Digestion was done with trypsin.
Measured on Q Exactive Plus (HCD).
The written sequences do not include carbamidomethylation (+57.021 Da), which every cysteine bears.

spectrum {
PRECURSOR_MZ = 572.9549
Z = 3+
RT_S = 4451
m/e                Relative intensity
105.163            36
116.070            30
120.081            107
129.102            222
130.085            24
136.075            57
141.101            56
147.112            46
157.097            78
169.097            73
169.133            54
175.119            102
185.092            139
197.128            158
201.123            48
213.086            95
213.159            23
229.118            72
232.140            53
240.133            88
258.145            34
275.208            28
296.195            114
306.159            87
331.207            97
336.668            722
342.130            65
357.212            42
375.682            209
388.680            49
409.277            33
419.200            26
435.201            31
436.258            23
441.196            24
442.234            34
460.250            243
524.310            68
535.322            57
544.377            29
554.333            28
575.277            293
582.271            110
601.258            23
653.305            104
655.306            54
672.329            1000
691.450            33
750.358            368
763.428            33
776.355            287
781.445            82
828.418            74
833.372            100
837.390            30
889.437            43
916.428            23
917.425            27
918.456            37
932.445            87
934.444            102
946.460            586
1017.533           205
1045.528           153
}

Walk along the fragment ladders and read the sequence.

The 3+ precursor ion, m/z 572.9549, has neutral mass 1715.843 Da.

The y ladder begins at 19.018 (water plus a proton) and is read from the C-terminus:
y1 175.119: +156.101 = R
y2 232.140: +57.021 = G
y3 331.207: +99.067 = V
y4 460.250: +129.043 = E
y5 575.277: +115.027 = D
y6 672.329: +97.052 = P
y 828.418: +156.089 = a gap, perhaps R, or G + V
From the final y ion to the whole peptide (MH+): 888.43 = a gap, not read here

b ions in order from the N-terminus, measured from a proton (1.007):
b 419.200: +418.193 = a gap, not read here
b 776.355: +357.155 = a gap, not read here
b 889.437: +113.082 = L/I
b 946.460: +57.023 = G
b 1045.528: +99.068 = V

These singly charged ions give only part of the sequence: [gap 418.193][gap 357.155]LGVPDEVGR. L stands for leucine or isoleucine, which have the same mass.

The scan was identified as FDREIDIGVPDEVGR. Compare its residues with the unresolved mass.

418.193: FDR, 418.196 by calculation
357.155: EID, 357.154 by calculation
The peptide's calculated mass is 1715.848 Da.

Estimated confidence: confident, 99%
Peaks accounted for: 175.12 (y1), 232.14 (y2), 331.21 (y3), 460.25 (y4), 575.28 (y5), 672.33 (y6), 336.67 (y6 2+), 828.42 (y8), 419.20 (b3), 776.36 (b6), 388.68 (b6 2+), 889.44 (b7), 946.46 (b8), 1045.53 (b9), 655.31 (y6-NH3), 1017.53 (a9), 129.10 (GV-CO internal), 157.10 (GV internal), 169.13 (VP-CO internal), 185.09 (PD-CO internal), 197.13 (VP internal), 201.12 (ID-CO internal), 213.09 (PD internal), 229.12 (ID internal), 342.13 (PDE internal), 441.20 (VPDE internal), 120.08 (imm F)
Apparently also in the isolation window: EKPVVIDPSPAFEMR (3+, m/z 572.30): 258.15 (b2), 306.16 (y2), 435.20 (y3), 582.27 (y4), 653.31 (y5), 750.36 (y6), 781.45 (b7), 837.39 (y7), 934.44 (y8)